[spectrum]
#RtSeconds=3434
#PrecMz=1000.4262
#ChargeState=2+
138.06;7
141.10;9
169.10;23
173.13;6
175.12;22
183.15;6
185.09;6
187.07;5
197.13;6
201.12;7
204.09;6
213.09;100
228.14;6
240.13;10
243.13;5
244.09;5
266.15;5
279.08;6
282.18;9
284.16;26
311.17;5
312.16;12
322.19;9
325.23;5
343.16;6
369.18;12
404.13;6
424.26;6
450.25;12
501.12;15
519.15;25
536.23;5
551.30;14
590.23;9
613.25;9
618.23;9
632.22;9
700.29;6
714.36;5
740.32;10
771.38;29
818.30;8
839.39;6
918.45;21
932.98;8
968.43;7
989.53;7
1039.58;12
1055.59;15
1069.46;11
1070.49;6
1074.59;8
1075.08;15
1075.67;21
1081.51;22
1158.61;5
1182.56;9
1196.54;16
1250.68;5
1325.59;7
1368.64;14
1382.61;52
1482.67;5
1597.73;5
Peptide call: C[Pyro-carbamidomethyl]YPDVGEDYFGYTGAFR
Confidence in the match: 70%
Also possible: none
Labelled peaks: y1 = 175.12 | a2 = 279.08 | internal-PDV = 312.16 | y2 = 322.19 | internal-PDVG = 369.18 | b3 = 404.13 | y4 = 450.25 | b4 = 519.15 | y5 = 551.30 | a5 = 590.23 | internal-PDVGED = 613.25 | b5 = 618.23 | y6 = 714.36 | y7 = 771.38 | y8 = 918.45 | y9 = 1081.51 | y10 = 1196.54 | y11 = 1325.59 | y12 = 1382.61

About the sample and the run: Conditions of this sample: material: dried whole insect powder. The peptides come from proteins digested with trypsin. Recorded on Q Exactive HF.